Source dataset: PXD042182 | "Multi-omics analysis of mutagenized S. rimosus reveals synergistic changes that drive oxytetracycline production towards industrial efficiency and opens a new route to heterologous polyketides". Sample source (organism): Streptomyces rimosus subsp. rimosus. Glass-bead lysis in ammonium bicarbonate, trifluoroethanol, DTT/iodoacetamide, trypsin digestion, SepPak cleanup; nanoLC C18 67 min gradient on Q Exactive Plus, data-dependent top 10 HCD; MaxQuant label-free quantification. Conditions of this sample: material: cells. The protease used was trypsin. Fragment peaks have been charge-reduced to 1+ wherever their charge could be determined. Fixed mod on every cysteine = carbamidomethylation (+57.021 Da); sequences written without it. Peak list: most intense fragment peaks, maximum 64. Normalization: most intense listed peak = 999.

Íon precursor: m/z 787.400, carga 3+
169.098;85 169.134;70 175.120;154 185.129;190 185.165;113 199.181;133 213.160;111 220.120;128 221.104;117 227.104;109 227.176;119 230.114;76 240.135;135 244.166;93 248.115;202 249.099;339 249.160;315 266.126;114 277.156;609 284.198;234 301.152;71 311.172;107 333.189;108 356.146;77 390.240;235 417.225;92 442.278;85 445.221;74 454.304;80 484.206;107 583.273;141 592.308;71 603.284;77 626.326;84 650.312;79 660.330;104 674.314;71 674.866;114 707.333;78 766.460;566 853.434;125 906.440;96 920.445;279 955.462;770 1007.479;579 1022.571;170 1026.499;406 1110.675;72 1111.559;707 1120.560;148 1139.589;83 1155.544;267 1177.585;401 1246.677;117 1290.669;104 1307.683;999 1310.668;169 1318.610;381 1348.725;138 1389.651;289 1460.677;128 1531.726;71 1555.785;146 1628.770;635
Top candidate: YLLLAGTPAAAYEAPAHTTDSAR
ID confidence: almost certain
PTMs: none
Molecular formula: C105H162N28O34
Matched intensity: 38%
Bonds covered: 13 of 22
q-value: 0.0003
Protein: HTH-type transcriptional regulator (SRIMR7_20120, A0ABY3Z2V7)
Residues: 123-145
Organism: Streptomyces rimosus
Neutral mass: 2359.178 Da
Residues whose order the peaks leave open: Y1-L2, L4-T7, P15-H17, T18-D20, S21-A22
Explained peaks: y9 at 955.462; y16 at 1628.770; b2 at 277.156; y10 at 1026.499; y12 at 1318.610; a2 at 249.160; y13 at 1389.651; y19-H2O++ at 920.445; y11 at 1155.544; b3 at 390.240; y1 at 175.120; PAA internal at 240.135; y14 at 1460.677; y3 at 333.189; PAAA internal at 311.172; y6 at 650.312; AGT internal at 230.114; y15 at 1531.726